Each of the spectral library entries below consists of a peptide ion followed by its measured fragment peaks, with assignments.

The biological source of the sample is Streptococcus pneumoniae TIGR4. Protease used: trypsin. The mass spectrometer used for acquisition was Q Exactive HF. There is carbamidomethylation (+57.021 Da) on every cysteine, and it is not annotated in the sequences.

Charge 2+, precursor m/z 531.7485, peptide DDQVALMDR
84.061: 21.1
86.097: 52.2 = immonium L/I
88.040: 7.2 = a1
91.618: 5.4
96.562: 5.1
101.071: 27.2 = immonium Q
129.103: 14.2
136.076: 20.2
143.118: 12.2
147.113: 14.4
158.093: 10.8 = y1-17
169.133: 5.6
171.111: 5.1
175.118: 48.0 = y1
176.125: 7.6
182.128: 13.7
183.114: 19.0
185.089: 19.9
197.129: 5.5
199.108: 6.3
200.140: 17.3
201.087: 6.7
203.065: 6.7 = a2
208.929: 4.9
213.160: 15.9
220.305: 10.3
231.061: 21.7 = b2
235.109: 7.0
241.156: 17.9
248.119: 22.6
251.102: 100.0
273.117: 7.2 = y2-17
279.096: 35.8
304.158: 21.4
305.166: 28.4
317.225: 6.7
359.120: 22.2 = b3
362.206: 16.6
421.185: 14.6 = y3
497.266: 6.8
514.260: 16.5
534.268: 18.5 = y4
563.313: 6.6
574.294: 13.1
578.260: 7.0
605.308: 52.8 = y5
704.367: 18.9 = y6
730.436: 6.2
Posterior probability: 99%

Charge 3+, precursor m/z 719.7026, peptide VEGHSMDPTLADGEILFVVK
219.152: 24.2
245.126: 32.7
246.181: 26.5 = y2
261.162: 29.4 = internal-LF
345.249: 25.5 = y3
415.744: 20.0
416.174: 18.4
423.204: 26.7 = b4
447.222: 20.3
492.322: 35.5 = y4
528.185: 25.3
605.399: 41.9 = y5
641.274: 21.7 = b6
738.294: 24.8 = b7-18
756.307: 100.0 = b7
757.292: 49.0
904.547: 31.1 = y8
929.021: 21.9
936.389: 56.1 = b9-18
937.370: 27.0
954.388: 30.3 = b9
1019.604: 28.2
1090.609: 34.1 = y10
1091.673: 23.1
Posterior probability: 99%

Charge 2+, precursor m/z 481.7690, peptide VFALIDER
72.082: 54.6 = immonium V
86.097: 17.8 = immonium L/I
91.608: 4.0
120.081: 100.0 = immonium F
157.134: 5.9 = internal-AL-28
175.119: 19.6 = y1
185.130: 5.2 = internal-AL
191.120: 7.4
219.146: 95.5 = a2
220.152: 10.7
220.414: 7.1
245.076: 5.5 = internal-DE
247.143: 44.1 = b2
304.162: 80.0 = y2
318.181: 15.6 = b3
332.195: 5.3 = internal-FAL
387.534: 4.9
402.163: 5.5 = y3-17
419.185: 7.1 = y3
464.909: 6.2
532.277: 15.4 = y4
645.350: 18.3 = y5
646.372: 7.2
716.386: 32.4 = y6
Posterior probability: 99%